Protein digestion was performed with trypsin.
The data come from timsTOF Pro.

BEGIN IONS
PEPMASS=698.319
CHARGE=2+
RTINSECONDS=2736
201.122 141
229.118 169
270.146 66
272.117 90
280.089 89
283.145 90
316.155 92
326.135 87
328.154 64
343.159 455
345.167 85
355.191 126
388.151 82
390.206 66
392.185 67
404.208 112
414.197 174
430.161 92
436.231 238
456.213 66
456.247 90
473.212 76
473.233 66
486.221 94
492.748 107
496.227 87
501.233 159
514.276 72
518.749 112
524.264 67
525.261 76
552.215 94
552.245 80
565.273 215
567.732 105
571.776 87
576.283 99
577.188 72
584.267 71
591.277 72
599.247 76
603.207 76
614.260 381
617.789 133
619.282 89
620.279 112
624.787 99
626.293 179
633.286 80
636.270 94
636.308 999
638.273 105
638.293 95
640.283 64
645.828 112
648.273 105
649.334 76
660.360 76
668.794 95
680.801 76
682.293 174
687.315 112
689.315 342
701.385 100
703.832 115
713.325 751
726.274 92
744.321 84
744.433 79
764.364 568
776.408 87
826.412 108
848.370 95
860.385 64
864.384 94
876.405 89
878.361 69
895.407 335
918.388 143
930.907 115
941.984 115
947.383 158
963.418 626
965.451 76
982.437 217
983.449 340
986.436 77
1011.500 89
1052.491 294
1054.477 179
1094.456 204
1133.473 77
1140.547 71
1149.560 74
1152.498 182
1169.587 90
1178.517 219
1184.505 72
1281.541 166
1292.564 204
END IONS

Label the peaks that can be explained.
436.231 y3 +NFR; 565.273 y4 +E; 636.308 y5 +A; 764.364 y6 +Q; 895.407 y7 +M; 982.437 y8 +S; 584.267 y10²⁺ +NA; 229.118 b2 +DL; 343.159 b3 +N; 414.197 b4 +A; 501.233 b5 +S; 619.282 y5-NH3; 326.135 b3-NH3; 614.260 b6-H2O; 201.122 a2; 473.233 a5; 689.315 prec-H2O²⁺

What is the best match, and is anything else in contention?
DLNASMQAENFR 99%
Probable co-eluting peptide: LEGMSYSQFM[Oxidation]GK/2 at m/z 697.31, with 626.293 y5; 713.325 y6; 963.418 y8; 1094.456 y9